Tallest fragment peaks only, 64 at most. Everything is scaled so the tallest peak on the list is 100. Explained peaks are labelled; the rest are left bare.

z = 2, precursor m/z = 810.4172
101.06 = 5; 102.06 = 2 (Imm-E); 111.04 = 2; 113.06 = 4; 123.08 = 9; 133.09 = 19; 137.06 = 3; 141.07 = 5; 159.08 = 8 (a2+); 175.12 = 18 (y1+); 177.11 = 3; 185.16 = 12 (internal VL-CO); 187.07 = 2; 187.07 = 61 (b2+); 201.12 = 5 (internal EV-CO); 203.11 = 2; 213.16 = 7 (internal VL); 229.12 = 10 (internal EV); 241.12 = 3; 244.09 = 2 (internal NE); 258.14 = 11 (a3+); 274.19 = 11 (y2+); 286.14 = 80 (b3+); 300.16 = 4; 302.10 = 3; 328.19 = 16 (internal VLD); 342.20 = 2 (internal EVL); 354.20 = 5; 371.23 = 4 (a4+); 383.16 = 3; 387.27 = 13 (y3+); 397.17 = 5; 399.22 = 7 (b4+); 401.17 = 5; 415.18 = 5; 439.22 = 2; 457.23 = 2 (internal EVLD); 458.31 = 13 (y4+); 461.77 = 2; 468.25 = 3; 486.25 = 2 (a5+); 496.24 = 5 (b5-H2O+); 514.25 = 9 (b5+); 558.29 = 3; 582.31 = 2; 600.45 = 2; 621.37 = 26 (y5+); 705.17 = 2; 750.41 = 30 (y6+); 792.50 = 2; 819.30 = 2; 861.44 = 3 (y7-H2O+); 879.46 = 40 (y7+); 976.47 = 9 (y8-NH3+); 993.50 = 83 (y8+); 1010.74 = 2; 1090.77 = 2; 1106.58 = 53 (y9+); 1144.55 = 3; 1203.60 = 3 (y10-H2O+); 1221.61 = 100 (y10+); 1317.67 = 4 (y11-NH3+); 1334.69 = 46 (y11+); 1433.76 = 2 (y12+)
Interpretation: GEVLDLNEEYALVR, probability 99%
PTMs: none
Formula: C71H114N18O25
Intensity explained: 86%
From protein: NAD(P)H-quinone oxidoreductase subunit O (ndhO, P74771)
Location: 40-53
Precursor neutral mass: 1618.820 Da

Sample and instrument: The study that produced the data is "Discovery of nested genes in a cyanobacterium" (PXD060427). Biological source: Synechocystis sp. PCC 6803. Sample details: strain: PCC 6803 wild type; material: cells; genotype: wild type carrying rhamnose-inducible FLAG-tagged protein plasmid; medium: CD medium, high-density cultivation; time: 24 h after rhamnose induction; extract: anti-FLAG co-immunoprecipitation eluate. The digestion used trypsin. Spectra were acquired on Q Exactive HF. Multiply charged fragments may be listed at their singly charged m/z, since the data were charge-deconvoluted.